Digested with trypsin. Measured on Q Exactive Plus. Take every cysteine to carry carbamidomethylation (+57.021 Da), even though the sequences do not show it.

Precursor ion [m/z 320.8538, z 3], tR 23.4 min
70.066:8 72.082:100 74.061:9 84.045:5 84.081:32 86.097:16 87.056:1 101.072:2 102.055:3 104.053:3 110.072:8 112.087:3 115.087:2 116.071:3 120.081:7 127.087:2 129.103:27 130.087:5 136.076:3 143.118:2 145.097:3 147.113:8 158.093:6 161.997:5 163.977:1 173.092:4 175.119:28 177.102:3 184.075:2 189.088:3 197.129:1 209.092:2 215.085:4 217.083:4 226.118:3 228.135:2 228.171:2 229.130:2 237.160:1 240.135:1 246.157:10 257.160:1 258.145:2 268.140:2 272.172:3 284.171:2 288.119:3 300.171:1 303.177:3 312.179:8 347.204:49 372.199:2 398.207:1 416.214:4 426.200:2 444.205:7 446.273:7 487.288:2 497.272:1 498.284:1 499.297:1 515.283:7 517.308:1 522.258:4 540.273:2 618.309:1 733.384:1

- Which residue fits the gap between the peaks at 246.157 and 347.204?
  Here the gap is 101.047, a match for threonine (T) with its residue mass of 101.048.

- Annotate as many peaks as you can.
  [(175.119, "y1"), (246.157, "y2"), (347.204, "y3"), (446.273, "y4"), (517.308, "y5"), (733.384, "y7"), (228.171, "b2"), (515.283, "b5"), (258.145, "b5++"), (158.093, "y1-NH3"), (229.130, "y2-NH3"), (499.297, "y5-H2O"), (497.272, "b5-H2O"), (487.288, "a5"), (145.097, "internal-TA-CO"), (173.092, "internal-TA"), (189.088, "internal-SE-CO"), (217.083, "internal-SE"), (288.119, "internal-SEA"), (416.214, "internal-KSEA"), (72.082, "Imm-V"), (74.061, "Imm-T"), (84.045, "Imm-E-H2O"), (84.081, "Imm-K-NH3"), (102.055, "Imm-E"), (112.087, "Imm-R-NH3")]

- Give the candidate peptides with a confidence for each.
  1) VKSEAVTAR - 0.98